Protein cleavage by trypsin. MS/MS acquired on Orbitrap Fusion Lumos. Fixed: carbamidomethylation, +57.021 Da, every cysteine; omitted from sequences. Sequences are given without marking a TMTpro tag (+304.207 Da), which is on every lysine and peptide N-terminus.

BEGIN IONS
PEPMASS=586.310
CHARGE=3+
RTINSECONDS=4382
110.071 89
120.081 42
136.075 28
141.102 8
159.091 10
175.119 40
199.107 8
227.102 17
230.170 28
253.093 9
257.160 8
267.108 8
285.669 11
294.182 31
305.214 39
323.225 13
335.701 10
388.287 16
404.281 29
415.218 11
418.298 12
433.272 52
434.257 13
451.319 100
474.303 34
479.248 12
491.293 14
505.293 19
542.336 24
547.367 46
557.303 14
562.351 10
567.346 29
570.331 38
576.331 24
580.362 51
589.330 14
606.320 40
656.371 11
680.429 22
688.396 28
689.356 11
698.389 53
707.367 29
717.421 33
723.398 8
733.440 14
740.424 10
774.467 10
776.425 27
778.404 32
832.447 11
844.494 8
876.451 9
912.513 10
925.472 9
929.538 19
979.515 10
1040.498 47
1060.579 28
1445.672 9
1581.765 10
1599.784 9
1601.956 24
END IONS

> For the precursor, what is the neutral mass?
In daltons, 1755.908, from (m/z − 1.00728) × 3.

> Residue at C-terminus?
Lysine [K].

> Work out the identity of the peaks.
110.071 -> imm. H, 120.081 -> imm. F, 159.091 -> imm. W, 305.214 -> tag ion, 451.319 -> y1+, 491.293 -> b1+, 562.351 -> y2-H2O+, 580.362 -> y2+, 606.320 -> b2+, 689.356 -> b3-H2O+, 707.367 -> b3+, 717.421 -> y3+, 778.404 -> b4+, 832.447 -> y4+, 925.472 -> b5+, 979.515 -> y5+, 1040.498 -> b6+

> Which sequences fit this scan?
WDTAFDHEK
Certainty: very strong

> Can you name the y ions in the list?
y1, y2, y3, y4 and y5.